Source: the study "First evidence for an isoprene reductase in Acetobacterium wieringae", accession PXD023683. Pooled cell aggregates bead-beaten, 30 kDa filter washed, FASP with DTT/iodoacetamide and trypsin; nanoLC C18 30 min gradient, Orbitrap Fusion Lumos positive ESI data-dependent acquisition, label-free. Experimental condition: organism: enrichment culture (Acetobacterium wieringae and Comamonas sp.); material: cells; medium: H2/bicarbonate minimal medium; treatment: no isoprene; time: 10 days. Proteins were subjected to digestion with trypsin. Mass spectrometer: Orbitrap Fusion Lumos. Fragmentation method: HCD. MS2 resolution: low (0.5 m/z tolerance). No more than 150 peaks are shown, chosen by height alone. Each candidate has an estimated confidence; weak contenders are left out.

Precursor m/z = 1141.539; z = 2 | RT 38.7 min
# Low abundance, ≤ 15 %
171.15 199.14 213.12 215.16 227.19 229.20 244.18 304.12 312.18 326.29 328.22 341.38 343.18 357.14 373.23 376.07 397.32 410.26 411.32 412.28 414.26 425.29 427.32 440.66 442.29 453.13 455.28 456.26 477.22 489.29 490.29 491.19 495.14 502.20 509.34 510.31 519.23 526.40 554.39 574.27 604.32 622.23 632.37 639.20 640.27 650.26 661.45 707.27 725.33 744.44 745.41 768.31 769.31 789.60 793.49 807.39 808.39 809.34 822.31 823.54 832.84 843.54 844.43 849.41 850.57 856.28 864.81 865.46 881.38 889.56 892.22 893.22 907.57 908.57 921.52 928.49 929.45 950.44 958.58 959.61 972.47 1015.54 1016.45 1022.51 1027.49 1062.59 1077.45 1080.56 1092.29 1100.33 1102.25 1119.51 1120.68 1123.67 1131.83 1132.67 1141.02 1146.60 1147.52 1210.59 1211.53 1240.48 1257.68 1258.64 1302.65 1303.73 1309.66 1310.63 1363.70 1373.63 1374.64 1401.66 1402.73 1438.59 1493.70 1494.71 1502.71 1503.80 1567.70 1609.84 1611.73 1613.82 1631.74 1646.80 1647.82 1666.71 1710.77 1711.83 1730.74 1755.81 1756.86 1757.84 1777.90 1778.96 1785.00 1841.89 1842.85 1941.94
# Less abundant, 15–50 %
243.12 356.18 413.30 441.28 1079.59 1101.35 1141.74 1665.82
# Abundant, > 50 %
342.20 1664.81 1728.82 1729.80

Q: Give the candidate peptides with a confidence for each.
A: LEVVIPEEYMGDVM[Oxidation]GDINSR - 99%

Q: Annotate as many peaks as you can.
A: a2 215.16; b2 243.12; b3 342.20; a4 413.30; b4 441.28; b4 iso1 442.29; y4 489.29; y4 iso1 490.29; a5 526.40; b5 554.39; y5 604.32; y6 661.45; y7 808.39; y7 iso1 809.34; y15++ 864.81; y8 907.57; y8 iso1 908.57; y9 1022.51; y10-NH3 1062.59; y10 1079.59; y10 iso1 1080.56; y11 1210.59; y11 iso1 1211.53; y12 1373.63; y12 iso1 1374.64; y13 1502.71; y13 iso1 1503.80; y14 1631.74; y15-H2O 1710.77; y15-NH3 1711.83; y15 1728.82; y15 iso1 1729.80; y16 1841.89; y16 iso1 1842.85

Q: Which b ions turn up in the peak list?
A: b2, b3, b4 and b5.

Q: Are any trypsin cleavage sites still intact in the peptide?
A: Count: 0.

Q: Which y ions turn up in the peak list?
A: y4, y5, y6, y7, y8, y9, y10, y11, y12, y13, y14, y15 and y16.

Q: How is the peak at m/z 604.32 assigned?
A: Peak m/z 604.32 -> y5: the last 5 residues (DINSR), charge 1+.